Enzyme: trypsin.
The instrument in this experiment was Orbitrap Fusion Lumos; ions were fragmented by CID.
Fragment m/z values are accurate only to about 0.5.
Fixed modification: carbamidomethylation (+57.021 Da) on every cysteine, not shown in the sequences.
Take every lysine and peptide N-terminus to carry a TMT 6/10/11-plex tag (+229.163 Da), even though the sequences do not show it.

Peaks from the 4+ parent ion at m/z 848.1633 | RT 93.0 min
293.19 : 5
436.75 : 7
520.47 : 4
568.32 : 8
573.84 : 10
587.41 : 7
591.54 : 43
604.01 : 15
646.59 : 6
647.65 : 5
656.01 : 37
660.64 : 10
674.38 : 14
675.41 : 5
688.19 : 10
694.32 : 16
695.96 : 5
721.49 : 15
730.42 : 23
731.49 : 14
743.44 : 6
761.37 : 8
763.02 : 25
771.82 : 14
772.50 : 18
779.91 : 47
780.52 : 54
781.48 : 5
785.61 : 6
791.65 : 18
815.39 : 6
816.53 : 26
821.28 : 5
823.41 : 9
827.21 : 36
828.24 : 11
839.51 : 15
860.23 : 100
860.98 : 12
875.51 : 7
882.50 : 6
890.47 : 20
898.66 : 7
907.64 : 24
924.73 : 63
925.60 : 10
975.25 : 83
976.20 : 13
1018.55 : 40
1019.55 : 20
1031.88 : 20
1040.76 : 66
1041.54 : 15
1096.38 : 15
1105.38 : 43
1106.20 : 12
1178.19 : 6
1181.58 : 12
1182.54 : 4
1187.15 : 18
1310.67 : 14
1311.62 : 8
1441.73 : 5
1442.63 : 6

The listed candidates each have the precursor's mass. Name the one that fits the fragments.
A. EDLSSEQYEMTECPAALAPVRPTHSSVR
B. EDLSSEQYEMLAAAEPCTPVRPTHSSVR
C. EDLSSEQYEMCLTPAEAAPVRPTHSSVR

EDLSSEQYEMTECPAALAPVRPTHSSVR (A). Count the b and y ions that match: 24 for A, 16 for B and 16 for C.

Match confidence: near certain
Explained peaks: 293.19: y(5)++, 573.84: y(16)+++, 587.41: b(3), 591.54: b(8)++, 604.01: y(11)++, 656.01: b(9)++, 660.64: y(12)++, 674.38: b(4), 675.41: b(4) isotope, 694.32: y(19)+++, 695.96: y(13)++, 721.49: b(10)++, 743.44: b(5)-H2O, 761.37: b(5), 779.91: y(15)++, 791.65: y(21)+++, 860.23: y(16)++, 890.47: b(6), 924.73: y(17)++, 975.25: y(18)++, 1018.55: b(7), 1019.55: b(7) isotope, 1040.76: y(19)++, 1105.38: y(20)++, 1181.58: b(8), 1182.54: b(8) isotope, 1310.67: b(9), 1311.62: b(9) isotope, 1441.73: b(10), 1442.63: b(10) isotope